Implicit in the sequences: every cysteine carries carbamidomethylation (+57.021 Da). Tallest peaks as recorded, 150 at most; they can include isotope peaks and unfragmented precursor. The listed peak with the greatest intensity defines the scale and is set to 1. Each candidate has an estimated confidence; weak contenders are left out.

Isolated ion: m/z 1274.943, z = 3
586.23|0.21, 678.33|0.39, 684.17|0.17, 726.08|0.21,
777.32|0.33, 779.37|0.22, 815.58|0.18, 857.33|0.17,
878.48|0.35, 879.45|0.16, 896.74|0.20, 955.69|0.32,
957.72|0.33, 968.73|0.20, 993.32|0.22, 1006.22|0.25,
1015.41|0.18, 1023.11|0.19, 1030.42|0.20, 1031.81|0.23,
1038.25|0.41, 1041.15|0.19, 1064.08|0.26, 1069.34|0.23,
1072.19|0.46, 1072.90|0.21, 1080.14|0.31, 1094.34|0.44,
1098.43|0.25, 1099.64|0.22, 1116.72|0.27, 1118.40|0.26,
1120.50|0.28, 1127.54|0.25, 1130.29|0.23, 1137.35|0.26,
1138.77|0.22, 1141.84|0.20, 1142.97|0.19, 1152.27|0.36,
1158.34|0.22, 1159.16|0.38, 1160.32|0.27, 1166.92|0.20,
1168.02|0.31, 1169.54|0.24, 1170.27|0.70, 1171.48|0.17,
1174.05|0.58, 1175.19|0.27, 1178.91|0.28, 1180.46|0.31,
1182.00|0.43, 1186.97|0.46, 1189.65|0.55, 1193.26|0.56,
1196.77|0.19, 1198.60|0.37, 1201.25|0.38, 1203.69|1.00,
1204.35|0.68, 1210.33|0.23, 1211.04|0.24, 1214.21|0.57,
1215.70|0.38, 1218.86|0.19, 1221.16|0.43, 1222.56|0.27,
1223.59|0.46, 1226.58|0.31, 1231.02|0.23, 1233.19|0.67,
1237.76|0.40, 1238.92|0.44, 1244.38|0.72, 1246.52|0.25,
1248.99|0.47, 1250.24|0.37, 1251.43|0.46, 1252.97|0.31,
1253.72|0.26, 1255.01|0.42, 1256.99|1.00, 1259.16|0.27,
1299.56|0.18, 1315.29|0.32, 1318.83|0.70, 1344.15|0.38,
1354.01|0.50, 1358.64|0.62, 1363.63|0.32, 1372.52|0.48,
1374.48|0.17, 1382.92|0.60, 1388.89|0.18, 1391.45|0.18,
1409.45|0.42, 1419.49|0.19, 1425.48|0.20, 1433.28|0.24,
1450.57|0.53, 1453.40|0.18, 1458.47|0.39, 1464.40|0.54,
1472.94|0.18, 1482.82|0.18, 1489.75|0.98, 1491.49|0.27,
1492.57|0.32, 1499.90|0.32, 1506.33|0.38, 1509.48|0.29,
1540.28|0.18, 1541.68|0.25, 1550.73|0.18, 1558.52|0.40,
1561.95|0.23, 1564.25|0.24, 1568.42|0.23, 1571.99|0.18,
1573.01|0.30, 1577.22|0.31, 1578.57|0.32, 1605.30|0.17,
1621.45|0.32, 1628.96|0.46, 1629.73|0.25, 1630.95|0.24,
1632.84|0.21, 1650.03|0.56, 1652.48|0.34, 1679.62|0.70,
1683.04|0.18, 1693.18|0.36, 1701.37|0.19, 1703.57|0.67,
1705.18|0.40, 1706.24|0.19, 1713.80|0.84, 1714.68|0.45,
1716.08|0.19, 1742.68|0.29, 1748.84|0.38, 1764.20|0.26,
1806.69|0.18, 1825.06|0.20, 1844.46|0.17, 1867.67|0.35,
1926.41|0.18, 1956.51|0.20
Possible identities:
* NPWPNVDAHSGVLLQYYGMTEMNYYTVLFGVSR picked at isotope +1: low
* NPWPNVDAHSGVLLQ[Deamidated]YYGMTEMNYYTVLFGVSR: very low
* NPWPNVDAHSGVLLQYYGMTEMN[Deamidated]YYTVLFGVSR: very low
Peak annotations, assuming the first: y6 = 678.33, y7 = 777.32, y8 = 878.48, y10 = 1204.35, y13 = 1578.57, y14 = 1679.62, y16 = 1867.67, b10 = 1118.40, b21++ = 1186.97, b22++ = 1252.97, b24++ = 1391.45, b27++ = 1573.01, b11-NH3 = 1158.34, y8 isotope = 879.45

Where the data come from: Digestion protease: trypsin. Precursor fragmentation: CID. Fragment tolerance: 0.5 m/z.